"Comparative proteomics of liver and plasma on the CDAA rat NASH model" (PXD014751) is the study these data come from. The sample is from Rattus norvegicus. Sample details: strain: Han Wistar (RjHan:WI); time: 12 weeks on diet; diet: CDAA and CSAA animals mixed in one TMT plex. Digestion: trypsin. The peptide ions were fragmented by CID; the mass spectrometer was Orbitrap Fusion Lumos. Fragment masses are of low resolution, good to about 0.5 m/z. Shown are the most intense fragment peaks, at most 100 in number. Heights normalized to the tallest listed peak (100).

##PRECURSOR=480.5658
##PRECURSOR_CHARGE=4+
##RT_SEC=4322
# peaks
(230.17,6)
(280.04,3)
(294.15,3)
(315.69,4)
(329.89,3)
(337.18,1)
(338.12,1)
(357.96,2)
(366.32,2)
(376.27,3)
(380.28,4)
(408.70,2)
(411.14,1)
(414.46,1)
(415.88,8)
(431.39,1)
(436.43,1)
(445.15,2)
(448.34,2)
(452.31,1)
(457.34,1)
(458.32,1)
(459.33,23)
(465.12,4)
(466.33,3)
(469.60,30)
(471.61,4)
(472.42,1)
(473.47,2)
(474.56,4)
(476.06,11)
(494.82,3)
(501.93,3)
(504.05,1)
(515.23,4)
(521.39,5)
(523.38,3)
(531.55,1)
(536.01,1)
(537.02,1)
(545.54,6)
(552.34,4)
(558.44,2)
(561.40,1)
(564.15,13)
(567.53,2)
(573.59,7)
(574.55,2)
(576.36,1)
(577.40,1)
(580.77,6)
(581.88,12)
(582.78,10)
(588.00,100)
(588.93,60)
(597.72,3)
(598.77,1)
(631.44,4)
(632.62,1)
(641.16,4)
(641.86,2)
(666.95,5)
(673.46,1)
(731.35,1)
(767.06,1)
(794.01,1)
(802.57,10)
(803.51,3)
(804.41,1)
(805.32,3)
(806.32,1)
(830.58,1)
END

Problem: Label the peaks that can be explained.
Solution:
m/z 376.27: y1+
m/z 459.33: b5++
m/z 476.06: p-H2O++++
m/z 494.82: b6++
m/z 501.93: y5++
m/z 545.54: b7++
m/z 552.34: y6++
m/z 631.44: y8++
m/z 666.95: y9++

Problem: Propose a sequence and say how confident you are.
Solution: {"[+229.1629]-K[+229.1629]ATGTATPK[+229.1629]K[+229.1629]": "very strong, 99%"}

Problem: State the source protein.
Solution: Histone H1.4 (H1-4, P15865), residues 140 to 149.

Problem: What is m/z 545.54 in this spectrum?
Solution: At m/z 545.54: b7++, corresponding to the first 7 residues (KATGTAT), charge 2+.

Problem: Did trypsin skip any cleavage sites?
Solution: n = 2; after K1 and K9.